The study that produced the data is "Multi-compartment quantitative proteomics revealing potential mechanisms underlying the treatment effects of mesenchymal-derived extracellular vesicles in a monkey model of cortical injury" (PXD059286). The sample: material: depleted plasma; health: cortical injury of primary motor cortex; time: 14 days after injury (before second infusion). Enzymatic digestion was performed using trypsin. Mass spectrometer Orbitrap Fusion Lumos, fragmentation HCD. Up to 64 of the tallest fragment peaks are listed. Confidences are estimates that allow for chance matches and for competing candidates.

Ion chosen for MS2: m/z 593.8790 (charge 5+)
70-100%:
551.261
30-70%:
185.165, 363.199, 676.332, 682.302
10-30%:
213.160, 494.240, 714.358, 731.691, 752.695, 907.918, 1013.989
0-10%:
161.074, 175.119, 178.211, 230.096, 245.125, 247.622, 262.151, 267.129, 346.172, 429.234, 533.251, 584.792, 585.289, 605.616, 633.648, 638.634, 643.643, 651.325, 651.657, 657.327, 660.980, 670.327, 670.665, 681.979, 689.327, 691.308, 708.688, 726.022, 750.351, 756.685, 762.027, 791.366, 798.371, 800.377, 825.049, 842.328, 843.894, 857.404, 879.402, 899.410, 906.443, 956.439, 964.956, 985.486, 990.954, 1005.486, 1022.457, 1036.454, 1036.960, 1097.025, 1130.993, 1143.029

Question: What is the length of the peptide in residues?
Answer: It contains 27 residues.

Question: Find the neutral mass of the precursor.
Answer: From (m/z − 1.00728) × 5 we get 2964.359 Da.

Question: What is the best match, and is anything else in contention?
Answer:
* LVTDVTKKEDSC[Carbamidomethyl]QLGHSAGPC[Carbamidomethyl]MGMTSR [0.99]

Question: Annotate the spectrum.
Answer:
| m/z | ion |
|---|---|
| 551.261 | y5 |
| 676.332 | b19+++ |
| 682.302 | y6 |
| 363.199 | y3 |
| 185.165 | a2 |
| 494.240 | y4 |
| 213.160 | b2 |
| 1013.989 | b19++ |
| 762.027 | b21+++ |
| 262.151 | y2 |
| 842.328 | y7 |
| 985.486 | b18++ |
| 533.251 | y5-H2O |
| 267.129 | y5-H2O++ |
| 175.119 | y1 |
| 708.688 | b20+++ |
| 429.234 | b4 |
| 633.648 | b17+++ |
| 906.443 | b16++ |
| 657.327 | b18+++ |
| 247.622 | y4++ |
| 346.172 | y3-NH3 |
| 245.125 | y2-NH3 |
| 1005.486 | b19-NH3++ |

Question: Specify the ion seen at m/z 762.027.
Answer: The peak at m/z 762.027 belongs to b21+++, i.e. the first 21 residues (LVTDVTKKEDSCQLGHSAGPC), charge 3+.